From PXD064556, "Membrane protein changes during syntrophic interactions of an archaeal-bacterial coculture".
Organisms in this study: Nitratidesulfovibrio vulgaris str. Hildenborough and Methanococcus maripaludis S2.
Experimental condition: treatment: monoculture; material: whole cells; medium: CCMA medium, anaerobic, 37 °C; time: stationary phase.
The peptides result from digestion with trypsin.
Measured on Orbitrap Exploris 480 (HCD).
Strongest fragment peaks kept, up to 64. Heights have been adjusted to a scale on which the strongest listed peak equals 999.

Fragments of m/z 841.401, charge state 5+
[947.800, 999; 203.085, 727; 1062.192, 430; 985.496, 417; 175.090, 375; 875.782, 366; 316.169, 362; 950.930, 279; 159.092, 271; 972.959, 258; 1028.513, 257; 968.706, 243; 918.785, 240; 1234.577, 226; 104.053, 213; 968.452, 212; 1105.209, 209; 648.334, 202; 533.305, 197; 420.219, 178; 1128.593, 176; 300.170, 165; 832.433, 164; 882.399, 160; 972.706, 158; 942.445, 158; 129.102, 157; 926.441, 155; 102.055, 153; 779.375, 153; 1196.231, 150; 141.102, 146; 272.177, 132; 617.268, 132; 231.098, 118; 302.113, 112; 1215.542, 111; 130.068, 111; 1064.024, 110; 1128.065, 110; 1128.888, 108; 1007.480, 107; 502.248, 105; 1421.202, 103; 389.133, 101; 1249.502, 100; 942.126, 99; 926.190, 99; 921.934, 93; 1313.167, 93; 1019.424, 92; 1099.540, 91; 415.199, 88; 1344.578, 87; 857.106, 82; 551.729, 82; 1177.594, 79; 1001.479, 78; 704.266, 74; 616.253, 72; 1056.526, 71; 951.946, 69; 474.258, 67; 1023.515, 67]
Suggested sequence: MALWDSDAETEISEGDVVKLIHGYAKESGEYMDLSTGR
Est. probability: 0.50
Other contenders: MALWDSDAETEISEGDVVKIIHGYAKESGEYMDLSTGR (0.50)
Leucine and isoleucine cannot be told apart here.
Neutral mass: 4201.969 Da
What each peak is (best match):
- 420.22: y4
- 533.31: y5
- 648.33: y6
- 779.38: y7
- 942.45: y8
- 1215.54: y11
- 1344.58: y12
- 882.40: y16(2+)
- 950.93: y17(2+)
- 1007.48: y18(2+)
- 1064.02: y19(2+)
- 1128.07: y20(2+)
- 1177.59: y21(2+)
- 1313.17: y24(2+)
- 875.78: y24(3+)
- 918.79: y25(3+)
- 1421.20: y26(2+)
- 947.80: y26(3+)
- 985.50: y27(3+)
- 1028.51: y28(3+)
- 1062.19: y29(3+)
- 1105.21: y30(3+)
- 1128.89: y31(3+)
- 1196.23: y33(3+)
- 1234.58: y34(3+)
- 203.09: b2
- 316.17: b3
- 502.25: b4
- 617.27: b5
- 1019.42: b9
- 1249.50: b11
- 175.09: a2
- 474.26: a4
- 231.10: internal ET
- 272.18: internal LW-28
- 300.17: internal LW
- 302.11: internal WD
- 389.13: internal DSDA
- 415.20: internal LWD
- 102.06: Imm-E
- 104.05: Imm-M
- 159.09: Imm-W